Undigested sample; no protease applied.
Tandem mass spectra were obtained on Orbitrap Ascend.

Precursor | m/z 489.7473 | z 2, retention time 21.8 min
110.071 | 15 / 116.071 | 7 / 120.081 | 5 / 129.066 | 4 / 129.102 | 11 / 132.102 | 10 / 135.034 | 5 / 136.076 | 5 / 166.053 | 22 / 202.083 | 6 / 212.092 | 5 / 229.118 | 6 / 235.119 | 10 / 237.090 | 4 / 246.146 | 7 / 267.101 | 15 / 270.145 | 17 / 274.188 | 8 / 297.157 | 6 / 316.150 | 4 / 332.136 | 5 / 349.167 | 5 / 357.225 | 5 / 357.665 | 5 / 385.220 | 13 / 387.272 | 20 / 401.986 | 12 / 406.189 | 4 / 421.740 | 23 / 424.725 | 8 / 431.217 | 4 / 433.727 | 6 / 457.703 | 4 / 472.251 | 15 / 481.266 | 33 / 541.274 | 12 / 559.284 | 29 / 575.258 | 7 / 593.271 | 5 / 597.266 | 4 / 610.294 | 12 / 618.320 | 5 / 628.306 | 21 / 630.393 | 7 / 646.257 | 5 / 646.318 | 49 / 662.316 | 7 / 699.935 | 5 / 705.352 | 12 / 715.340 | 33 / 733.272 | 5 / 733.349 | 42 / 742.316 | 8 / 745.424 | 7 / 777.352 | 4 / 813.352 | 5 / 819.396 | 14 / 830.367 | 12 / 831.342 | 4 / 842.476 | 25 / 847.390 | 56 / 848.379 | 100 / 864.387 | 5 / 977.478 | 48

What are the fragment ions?
132.102 (y1 +L), 246.146 (y2 +N), 385.220 (b3 +REV), 472.251 (b4 +S), 559.284 (b5 +S), 646.318 (b6 +S), 733.349 (b7 +S), 847.390 (b8 +N), 229.118 (y2-NH3), 316.150 (y3-NH3), 541.274 (b5-H2O), 628.306 (b6-H2O), 715.340 (b7-H2O), 830.367 (b8-NH3), 357.225 (a3), 618.320 (a6), 705.352 (a7), 819.396 (a8)

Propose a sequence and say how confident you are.
- REVSSSSNL (prob. 99%)
Probably mixed in: HPDKDVRL (2+, m/z 490.27): 235.119 (b2), 387.272 (y3), 593.271 (b5), 630.393 (y5), 745.424 (y6), 842.476 (y7)